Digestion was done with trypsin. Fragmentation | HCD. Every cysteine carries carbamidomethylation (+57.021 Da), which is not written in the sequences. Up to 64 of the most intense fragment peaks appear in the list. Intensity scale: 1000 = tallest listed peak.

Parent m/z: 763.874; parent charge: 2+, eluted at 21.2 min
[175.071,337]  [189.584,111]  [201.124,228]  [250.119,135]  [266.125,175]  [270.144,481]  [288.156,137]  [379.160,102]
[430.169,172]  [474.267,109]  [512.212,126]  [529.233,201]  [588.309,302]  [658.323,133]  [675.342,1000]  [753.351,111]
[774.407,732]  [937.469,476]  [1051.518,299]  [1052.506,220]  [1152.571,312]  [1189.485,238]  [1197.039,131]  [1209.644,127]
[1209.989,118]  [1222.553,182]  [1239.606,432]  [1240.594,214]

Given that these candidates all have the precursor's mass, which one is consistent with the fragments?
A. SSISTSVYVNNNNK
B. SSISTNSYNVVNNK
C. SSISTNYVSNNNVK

The answer is C, SSISTNYVSNNNVK. How many b and y ions does each candidate match? 5 for A, 7 for B and 11 for C.

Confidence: 0.99
Peak identities: b2 = 175.07, SI internal = 201.12, b3-H2O = 270.14, b3 = 288.16, TNY internal = 379.16, SNNN internal = 430.17, y4 = 474.27, y5 = 588.31, y6-NH3 = 658.32, y6 = 675.34, b7 = 753.35, y7 = 774.41, y8 = 937.47, y9 = 1051.52, y10 = 1152.57, y11 = 1239.61